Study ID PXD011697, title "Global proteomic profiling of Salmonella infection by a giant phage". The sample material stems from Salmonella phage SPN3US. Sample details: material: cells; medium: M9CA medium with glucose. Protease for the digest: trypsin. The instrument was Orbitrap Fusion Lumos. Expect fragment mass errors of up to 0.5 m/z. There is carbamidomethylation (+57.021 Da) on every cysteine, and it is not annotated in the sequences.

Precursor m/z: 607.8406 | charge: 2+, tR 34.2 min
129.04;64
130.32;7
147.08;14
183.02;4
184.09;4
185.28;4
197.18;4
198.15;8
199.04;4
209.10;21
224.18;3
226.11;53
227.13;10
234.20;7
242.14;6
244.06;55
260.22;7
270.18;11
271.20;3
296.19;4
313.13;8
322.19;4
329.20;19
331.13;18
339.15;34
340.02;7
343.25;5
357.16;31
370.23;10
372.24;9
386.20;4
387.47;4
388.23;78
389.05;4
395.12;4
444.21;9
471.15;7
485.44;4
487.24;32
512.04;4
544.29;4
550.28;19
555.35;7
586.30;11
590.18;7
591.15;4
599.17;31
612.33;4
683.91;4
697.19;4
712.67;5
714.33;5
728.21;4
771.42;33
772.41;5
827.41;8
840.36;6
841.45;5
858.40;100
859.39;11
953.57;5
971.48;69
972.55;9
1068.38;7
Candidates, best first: {"DKLSGQVVGPSK": "firm"}
Chemical formula: C52H91N15O18
Calculated monoisotopic mass: 1213.6667 Da
Precursor error: -0.0 ppm
Explained intensity: 80%
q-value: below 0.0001
Precursor neutral mass: 1213.667 Da
Residues whose order the peaks leave open: none
Assigned peaks:
129.04;64 y1-H2O+
130.32;7 none
147.08;14 y1+
183.02;4 none
184.09;4 none
185.28;4 none
197.18;4 none
198.15;8 none
199.04;4 none
209.10;21 none
224.18;3 none
226.11;53 b2-H2O+
227.13;10 none
234.20;7 y2+
242.14;6 none
244.06;55 b2+
260.22;7 none
270.18;11 none
271.20;3 none
296.19;4 none
313.13;8 y3-H2O+
322.19;4 none
329.20;19 a3+
331.13;18 y3+
339.15;34 b3-H2O+
340.02;7 none
343.25;5 none
357.16;31 b3+
370.23;10 y4-H2O+
372.24;9 none
386.20;4 y8++
387.47;4 none
388.23;78 y4+
389.05;4 y4+ iso1
395.12;4 none
444.21;9 b4+
471.15;7 none
485.44;4 none
487.24;32 y5+
512.04;4 none
544.29;4 none
550.28;19 y11++
555.35;7 none
586.30;11 y6+
590.18;7 none
591.15;4 none
599.17;31 precursor-H2O++
612.33;4 b6-NH3+
683.91;4 none
697.19;4 none
712.67;5 none
714.33;5 y7+
728.21;4 b7+
771.42;33 y8+
772.41;5 y8+ iso1
827.41;8 b8+
840.36;6 y9-H2O+
841.45;5 none
858.40;100 y9+
859.39;11 y9+ iso1
953.57;5 none
971.48;69 y10+
972.55;9 y10+ iso1
1068.38;7 b11+